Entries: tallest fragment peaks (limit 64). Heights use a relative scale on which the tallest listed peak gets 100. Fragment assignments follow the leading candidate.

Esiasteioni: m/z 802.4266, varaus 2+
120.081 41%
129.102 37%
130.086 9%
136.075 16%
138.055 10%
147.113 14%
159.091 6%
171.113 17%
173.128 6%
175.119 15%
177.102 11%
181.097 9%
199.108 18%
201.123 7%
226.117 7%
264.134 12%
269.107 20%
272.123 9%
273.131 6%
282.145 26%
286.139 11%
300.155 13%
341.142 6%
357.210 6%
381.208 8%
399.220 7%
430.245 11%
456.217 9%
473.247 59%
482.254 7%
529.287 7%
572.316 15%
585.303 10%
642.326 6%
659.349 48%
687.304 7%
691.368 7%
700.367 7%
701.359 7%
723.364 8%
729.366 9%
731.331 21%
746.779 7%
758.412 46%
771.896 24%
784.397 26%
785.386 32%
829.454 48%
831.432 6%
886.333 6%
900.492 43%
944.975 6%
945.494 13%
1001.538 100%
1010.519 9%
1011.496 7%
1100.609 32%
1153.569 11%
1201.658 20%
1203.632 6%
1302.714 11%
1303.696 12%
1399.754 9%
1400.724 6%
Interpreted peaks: y1 (175.12), y4 (473.25), y5 (572.32), y6 (659.35), y7 (758.41), y8 (829.45), y9 (900.49), y10 (1001.54), y11 (1100.61), y12 (1201.66), y13 (1302.71), y14 (1399.75), y4-NH3 (456.22), y6-NH3 (642.33), b6-H2O (585.30), a2 (177.10), int AV (171.11), int TV-CO (173.13), int PT-H2O (181.10), int PT (199.11), int TV (201.12), int PTT-H2O (282.15), int PTT (300.16), imm F (120.08)
Likeliest peptide: GFPTTVTAAVSVPSNR
Probability correct: 0.99
Alternatives: none close
PTMs: none; Chemical formula: C70H114N20O23; Matched intensity: 58%; Bond coverage: 12 of 15; Protein match: Proteoglycan 4b (prg4b, A0A8C4IS11); Species: Dicentrarchus labrax; Measured neutral mass: 1602.839 Da; Residues whose order the peaks leave open: G1-F2, P13-N15

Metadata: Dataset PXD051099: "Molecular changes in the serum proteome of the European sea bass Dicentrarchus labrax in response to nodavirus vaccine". The analysed material came from Dicentrarchus labrax. Experimental condition: material: blood serum. Protein digestion was performed with trypsin. Mass spectrometer used: Orbitrap Exploris 480.